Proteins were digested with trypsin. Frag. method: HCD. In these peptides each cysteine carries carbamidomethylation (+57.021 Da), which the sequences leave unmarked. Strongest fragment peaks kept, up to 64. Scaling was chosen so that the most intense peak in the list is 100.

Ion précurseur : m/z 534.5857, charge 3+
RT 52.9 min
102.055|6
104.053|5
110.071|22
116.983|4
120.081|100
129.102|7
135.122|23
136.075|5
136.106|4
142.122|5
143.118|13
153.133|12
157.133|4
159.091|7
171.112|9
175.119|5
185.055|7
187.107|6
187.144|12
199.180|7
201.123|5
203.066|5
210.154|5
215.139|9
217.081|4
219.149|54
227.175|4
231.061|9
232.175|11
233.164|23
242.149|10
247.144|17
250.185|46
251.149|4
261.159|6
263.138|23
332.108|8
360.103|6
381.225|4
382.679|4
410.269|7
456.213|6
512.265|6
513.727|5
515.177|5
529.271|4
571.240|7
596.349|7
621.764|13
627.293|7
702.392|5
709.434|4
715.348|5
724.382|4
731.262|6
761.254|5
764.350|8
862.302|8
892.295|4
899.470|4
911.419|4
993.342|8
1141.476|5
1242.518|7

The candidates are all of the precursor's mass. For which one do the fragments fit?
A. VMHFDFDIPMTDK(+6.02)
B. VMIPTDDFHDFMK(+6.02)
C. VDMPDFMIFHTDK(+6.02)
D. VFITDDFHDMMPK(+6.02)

(D)
Ion types: b and y; matched: 1 for A, 1 for B, 1 for C and 15 for D.

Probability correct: 0.99
Explained peaks:
104.053 Imm-M
110.071 Imm-H
120.081 Imm-F
135.122 y1-H2O
136.106 y1-NH3
153.133 y1
187.144 int IT-CO
203.066 int DD-CO
215.139 int IT
217.081 int TD
219.149 a2
231.061 int DD
232.175 y2-H2O
233.164 int FI-CO
247.144 b2
250.185 y2
261.159 int FI
332.108 int TDD
381.225 y3
382.679 y6^2+
456.213 y7^2+
512.265 y4
513.727 y8^2+
515.177 int HDMM
571.240 y9^2+
621.764 y10^2+
627.293 y5
764.350 y6
911.419 y7
1141.476 y9
1242.518 y10